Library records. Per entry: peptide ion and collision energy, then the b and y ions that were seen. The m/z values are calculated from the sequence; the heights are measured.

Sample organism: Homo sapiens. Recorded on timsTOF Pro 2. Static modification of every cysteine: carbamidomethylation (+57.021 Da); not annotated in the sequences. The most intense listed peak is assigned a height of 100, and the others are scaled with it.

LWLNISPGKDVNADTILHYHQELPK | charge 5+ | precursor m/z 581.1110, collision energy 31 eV
(244.166,67%) "y2"
(300.171,50%) "b2"
(527.298,46%) "b4"
(582.812,100%) "y9^2"
(614.351,36%) "y5"
(640.382,32%) "b5"
(689.878,62%) "y11^2"
(704.883,48%) "b13^2"
(812.920,54%) "b15^2"
(889.465,27%) "y15^2"
(914.473,35%) "y7"
(1011.026,47%) "y17^2"
(1051.532,44%) "y8"
(1164.616,23%) "y9"
(1678.855,18%) "y14"

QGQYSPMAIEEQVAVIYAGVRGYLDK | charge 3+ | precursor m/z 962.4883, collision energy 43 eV
(262.140,8%) "y2"
(298.158,7%) "y5^2"
(314.146,54%) "b3"
(375.224,18%) "y3"
(376.208,9%) "y6^2"
(425.743,4%) "y7^2"
(477.209,70%) "b4"
(489.772,12%) "y9^2"
(538.287,4%) "y4"
(564.241,79%) "b5"
(571.304,6%) "y10^2"
(595.309,5%) "y5"
(627.846,49%) "y11^2"
(661.294,5%) "b6"
(677.380,14%) "y12^2"
(712.898,8%) "y13^2"
(751.410,10%) "y6"
(762.433,1%) "y14^2"
(792.334,15%) "b7"
(826.462,12%) "y15^2"
(850.478,4%) "y7"
(863.372,14%) "b8"
(890.983,19%) "y16^2"
(907.500,19%) "y8"
(955.505,39%) "y17^2"
(976.456,10%) "b9"
(978.537,23%) "y9"
(1012.047,32%) "y18^2"
(1047.565,56%) "y19^2"
(1105.498,5%) "b10"
(1113.085,12%) "y20^2"
(1141.600,25%) "y10"
(1146.078,4%) "b21^2"
(1161.612,100%) "y21^2"
(1174.589,5%) "b22^2"
(1205.128,66%) "y22^2"
(1234.541,7%) "b11"
(1254.684,10%) "y11"
(1256.120,7%) "b23^2"
(1286.659,47%) "y23^2"
(1312.662,3%) "b24^2"
(1350.689,6%) "y24^2"
(1353.753,6%) "y12"
(1362.599,6%) "b12"
(1370.176,8%) "b25^2"
(1379.199,8%) "y25^2"
(1424.790,9%) "y13"
(1461.668,4%) "b13"
(1523.858,2%) "y14"
(1532.705,5%) "b14"
(1631.773,7%) "b15"
(1651.917,5%) "y15"

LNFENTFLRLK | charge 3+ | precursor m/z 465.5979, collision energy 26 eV
(338.729,75%) "y5^2"
(389.253,84%) "y6^2"
(446.274,64%) "y7^2"
(510.795,68%) "y8^2"
(529.382,39%) "y4"
(584.330,78%) "y9^2"
(641.351,100%) "y10^2"
(676.450,34%) "y5"
(777.498,57%) "y6"
(891.541,36%) "y7"
(1020.584,20%) "y8"

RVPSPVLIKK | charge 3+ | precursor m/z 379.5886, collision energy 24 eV
(256.177,23%) "b2"
(275.208,36%) "y2"
(388.292,36%) "y3"
(440.262,100%) "b4"
(501.376,26%) "y4"
(537.314,16%) "b5"
(600.444,22%) "y5"
(636.383,13%) "b6"
(697.497,24%) "y6"
(749.467,26%) "b7"

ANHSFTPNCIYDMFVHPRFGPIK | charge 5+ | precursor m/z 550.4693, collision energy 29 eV
(323.146,50%) "b3"
(378.177,79%) "b7^2"
(410.178,24%) "b4"
(476.280,84%) "y8^2"
(557.247,58%) "b5"
(599.348,100%) "y10^2"
(658.294,43%) "b6"
(664.868,85%) "y11^2"
(722.382,42%) "y12^2"
(755.347,56%) "b7"
(803.914,67%) "y13^2"
(814.493,28%) "y7"
(860.456,46%) "y14^2"
(951.552,39%) "y8"
(1050.621,39%) "y9"
(1197.689,14%) "y10"

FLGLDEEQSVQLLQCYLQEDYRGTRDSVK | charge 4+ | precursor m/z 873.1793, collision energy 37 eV
(318.181,65%) "b3"
(431.265,15%) "b4"
(546.292,42%) "b5"
(663.326,46%) "y11^2"
(675.335,66%) "b6"
(727.355,42%) "y12^2"
(762.410,21%) "y7"
(783.897,63%) "y13^2"
(804.377,48%) "b7"
(865.429,40%) "y14^2"
(932.436,46%) "b8"
(945.444,95%) "y15^2"
(1009.473,92%) "y16^2"
(1019.468,57%) "b9"
(1066.016,88%) "y17^2"
(1118.536,47%) "b10"
(1122.557,100%) "y18^2"
(1186.587,50%) "y19^2"
(1246.595,72%) "b11"
(1279.637,43%) "y21^2"
(1359.679,39%) "b12"
(1472.709,12%) "y24^2"
(1472.763,24%) "b13"

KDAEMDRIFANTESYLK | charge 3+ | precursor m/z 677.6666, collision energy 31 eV
(639.335,35%) "y5"
(696.832,86%) "b12^2"
(728.875,98%) "y12^2"
(761.354,56%) "b13^2"
(794.395,27%) "y13^2"
(804.870,45%) "b14^2"
(854.425,52%) "y7"
(858.917,81%) "y14^2"
(886.401,72%) "b15^2"
(894.435,31%) "y15^2"
(925.463,100%) "y8"
(942.943,80%) "b16^2"
(951.949,78%) "y16^2"

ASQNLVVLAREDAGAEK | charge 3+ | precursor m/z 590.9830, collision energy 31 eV
(401.178,17%) "b4"
(404.214,6%) "y4"
(473.733,19%) "y9^2"
(475.251,10%) "y5"
(514.262,10%) "b5"
(526.814,17%) "b10^2"
(530.275,18%) "y10^2"
(579.809,18%) "y11^2"
(613.330,9%) "b6"
(629.344,61%) "y12^2"
(684.367,6%) "b13^2"
(685.886,41%) "y13^2"
(712.399,11%) "b7"
(712.878,13%) "b14^2"
(719.321,12%) "y7"
(742.907,100%) "y14^2"
(748.397,8%) "b15^2"
(806.936,13%) "y15^2"
(812.918,3%) "b16^2"
(850.452,15%) "y16^2"
(875.422,13%) "y8"
(946.459,19%) "y9"
(1059.543,4%) "y10"
(1158.611,8%) "y11"
(1296.691,4%) "b12"

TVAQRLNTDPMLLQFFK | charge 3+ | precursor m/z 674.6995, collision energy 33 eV
(272.160,35%) "b3"
(441.250,44%) "y3"
(442.751,83%) "b8^2"
(500.265,20%) "b9^2"
(512.288,43%) "y8^2"
(548.791,41%) "b10^2"
(556.320,68%) "b5"
(569.308,14%) "y4"
(614.311,52%) "b11^2"
(669.404,38%) "b6"
(670.853,56%) "b12^2"
(682.392,51%) "y5"
(727.395,37%) "b13^2"
(733.889,37%) "y12^2"
(783.447,65%) "b7"
(795.476,25%) "y6"
(811.940,47%) "y13^2"
(875.969,43%) "y14^2"
(884.495,63%) "b8"
(911.488,100%) "y15^2"
(926.517,22%) "y7"
(961.022,38%) "y16^2"
(999.522,67%) "b9"
(1023.570,86%) "y8"
(1138.597,37%) "y9"
(1227.615,4%) "b11"
(1340.699,25%) "b12"

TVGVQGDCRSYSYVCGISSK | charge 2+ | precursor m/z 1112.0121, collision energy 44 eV
(485.272,100%) "b5"
(657.320,53%) "b7"
(750.381,59%) "y7"
(1163.540,31%) "y10"
(1572.711,27%) "b14"

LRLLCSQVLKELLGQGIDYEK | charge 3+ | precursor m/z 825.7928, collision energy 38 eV
(270.192,59%) "b2"
(436.245,96%) "b7^2"
(439.219,66%) "y3"
(496.361,60%) "b4"
(554.246,49%) "y4"
(606.368,71%) "b10^2"
(670.890,64%) "b11^2"
(696.872,81%) "y12^2"
(724.351,53%) "y6"
(727.432,61%) "b12^2"
(743.423,44%) "b6"
(783.974,79%) "b13^2"
(802.948,100%) "y14^2"
(812.484,62%) "b14^2"
(871.482,64%) "b7"
(876.514,53%) "b15^2"
(909.431,31%) "y8"
(961.566,66%) "b17^2"
(970.550,40%) "b8"
(990.509,73%) "y17^2"
(1022.515,44%) "y9"
(1083.634,44%) "b9"
(1100.612,22%) "b19^2"
(1135.599,39%) "y10"
(1165.133,69%) "b20^2"
(1264.642,41%) "y11"
(1392.737,37%) "y12"

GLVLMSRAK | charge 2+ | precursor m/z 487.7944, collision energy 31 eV
(270.181,24%) "b3"
(374.251,15%) "y3"
(383.265,27%) "b4"
(461.283,41%) "y4"
(592.324,100%) "y5"
(705.408,23%) "y6"
(757.439,15%) "b7"
(804.476,84%) "y7"